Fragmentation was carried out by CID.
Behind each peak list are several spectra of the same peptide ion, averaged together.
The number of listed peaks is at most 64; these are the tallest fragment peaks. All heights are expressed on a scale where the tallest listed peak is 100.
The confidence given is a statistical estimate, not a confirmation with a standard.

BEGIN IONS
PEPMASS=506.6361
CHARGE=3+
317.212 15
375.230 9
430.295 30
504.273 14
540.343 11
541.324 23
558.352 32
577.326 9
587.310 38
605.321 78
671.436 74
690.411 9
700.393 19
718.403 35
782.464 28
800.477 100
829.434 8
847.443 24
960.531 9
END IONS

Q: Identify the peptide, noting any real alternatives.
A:
- KFVETIELQIGLK	confident, 99%

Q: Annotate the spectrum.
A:
317.212	y3
375.230	b3
430.295	y4
504.273	b4
541.324	y5-NH3
558.352	y5
577.326	a5
587.310	b5-H2O
605.321	b5
671.436	y6
690.411	a6
700.393	b6-H2O
718.403	b6
782.464	y7-H2O
800.477	y7
829.434	b7-H2O
847.443	b7
960.531	b8

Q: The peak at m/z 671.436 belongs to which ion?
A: The identity of the m/z 671.436 peak is y6: the last 6 residues (LQIGLK), charge 1+.

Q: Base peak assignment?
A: The annotation at m/z 800.477 is y7, which stands for the last 7 residues (ELQIGLK), charge 1+.